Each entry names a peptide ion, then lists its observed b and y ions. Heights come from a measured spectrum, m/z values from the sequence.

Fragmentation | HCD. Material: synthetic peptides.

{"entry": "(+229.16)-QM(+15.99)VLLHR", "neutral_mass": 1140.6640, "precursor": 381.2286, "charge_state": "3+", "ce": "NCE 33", "peak_list": [[156.5926, 500, "y2²⁺"], [175.1190, 4800, "y1"], [213.1346, 500, "y3²⁺"], [269.6766, 500, "y4²⁺"], [312.1779, 3999, "y2"], [358.2288, 10000, "b1"], [425.2619, 9902, "y3"], [505.2642, 6299, "b2"], [538.3460, 5801, "y4"], [604.3326, 2700, "b3"], [637.4144, 800, "y5"], [717.4167, 400, "b4"]]}

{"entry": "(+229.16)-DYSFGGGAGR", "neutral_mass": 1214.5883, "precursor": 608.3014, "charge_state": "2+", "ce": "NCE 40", "peak_list": [[175.1190, 5000, "y1"], [232.1404, 900, "y2"], [303.1775, 400, "y3"], [345.1971, 7900, "b1"], [360.1990, 600, "y4"], [417.2205, 900, "y5"], [474.2419, 1899, "y6"], [508.2605, 2600, "b2"], [595.2925, 4600, "b3"], [621.3104, 2400, "y7"], [708.3423, 3101, "y8"], [742.3609, 1700, "b4"], [799.3824, 1899, "b5"], [856.4039, 1801, "b6"], [871.4057, 10000, "y9"], [913.4253, 5098, "b7"], [984.4624, 1300, "b8"], [1041.4839, 1500, "b9"]]}

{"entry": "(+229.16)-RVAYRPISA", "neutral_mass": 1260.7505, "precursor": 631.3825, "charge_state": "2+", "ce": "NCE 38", "peak_list": [[177.0870, 2500, "y2"], [290.1711, 500, "y3"], [360.2237, 200, "b4²⁺"], [386.2713, 5000, "b1"], [387.2238, 3201, "y4"], [438.2743, 10000, "b5²⁺"], [485.3397, 400, "b2"], [486.8007, 900, "b6²⁺"], [543.3427, 3000, "b7²⁺"], [556.3768, 800, "b3"], [586.8587, 3401, "b8²⁺"], [706.3882, 900, "y6"], [719.4402, 1400, "b4"], [777.4254, 2300, "y7"], [875.5413, 500, "b5"], [876.4938, 6699, "y8"]]}

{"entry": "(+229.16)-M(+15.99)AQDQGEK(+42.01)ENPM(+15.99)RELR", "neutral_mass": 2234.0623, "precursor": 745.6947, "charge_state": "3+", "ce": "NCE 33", "peak_list": [[175.1190, 4099, "y1"], [287.1770, 600, "y4²⁺"], [288.2030, 10000, "y2"], [377.2056, 900, "b1"], [409.2211, 600, "y6²⁺"], [417.2456, 400, "y3"], [448.2427, 500, "b2"], [466.2426, 2400, "y7²⁺"], [530.7639, 200, "y8²⁺"], [573.3467, 100, "y4"], [576.3013, 500, "b3"], [588.2819, 200, "b8²⁺"], [615.8166, 2400, "y9²⁺"], [691.3282, 3799, "b4"], [708.8486, 500, "y11²⁺"], [709.8246, 300, "b10²⁺"], [772.8779, 5400, "y12²⁺"], [819.3868, 600, "b5"], [876.4083, 300, "b6"], [894.4207, 400, "y14²⁺"], [929.9392, 1100, "y15²⁺"], [931.4778, 300, "y7"], [974.4406, 1700, "b14²⁺"], [1005.4509, 1200, "b7"], [1030.9825, 400, "b15²⁺"], [1304.5990, 400, "b9"]]}

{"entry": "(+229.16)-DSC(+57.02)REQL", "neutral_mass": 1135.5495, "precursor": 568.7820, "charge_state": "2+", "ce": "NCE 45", "peak_list": [[132.1019, 2300, "y1"], [345.1971, 8398, "b1"], [374.6841, 5098, "b4²⁺"], [432.2292, 6099, "b2"], [439.2054, 2400, "b5²⁺"], [503.2347, 1400, "b6²⁺"], [545.3042, 900, "y4"], [592.2598, 5698, "b3"], [705.3348, 1000, "y5"], [792.3669, 10000, "y6"], [877.4035, 700, "b5"]]}

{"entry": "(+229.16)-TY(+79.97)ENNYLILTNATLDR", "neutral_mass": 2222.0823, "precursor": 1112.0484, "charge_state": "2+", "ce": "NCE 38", "peak_list": [[175.1190, 10000, "y1"], [290.1459, 900, "y2"], [331.2179, 3201, "b1"], [403.2299, 900, "y3"], [504.2776, 1100, "y4"], [574.2476, 1500, "b2"], [575.3148, 1200, "y5"], [689.3577, 1100, "y6"], [703.2902, 1400, "b3"], [790.4053, 2000, "y7"], [817.3331, 1400, "b4"], [903.4894, 2600, "y8"], [931.3760, 2900, "b5"], [1016.5735, 1700, "y9"], [1094.4393, 2300, "b6"], [1129.6576, 1400, "y10"], [1207.5234, 2400, "b7"], [1292.7208, 900, "y11"], [1320.6074, 1100, "b8"], [1406.7638, 700, "y12"], [1433.6915, 400, "b9"], [1520.8068, 800, "y13"], [1649.8494, 200, "y14"]]}

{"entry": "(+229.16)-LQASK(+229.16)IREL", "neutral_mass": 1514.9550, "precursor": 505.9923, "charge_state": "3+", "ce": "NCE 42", "peak_list": [[132.1019, 700, "y1"], [343.2543, 3401, "b1"], [417.2456, 800, "y3"], [471.3128, 3301, "b2"], [487.8134, 400, "y6²⁺"], [493.8236, 10000, "b5²⁺"], [523.3320, 800, "y7²⁺"], [530.3297, 700, "y4"], [542.3500, 1801, "b3"], [550.3656, 2000, "b6²⁺"], [587.3613, 3899, "y8²⁺"], [629.3820, 1000, "b4"], [974.6196, 500, "y6"], [1045.6567, 1100, "y7"], [1173.7153, 500, "y8"]]}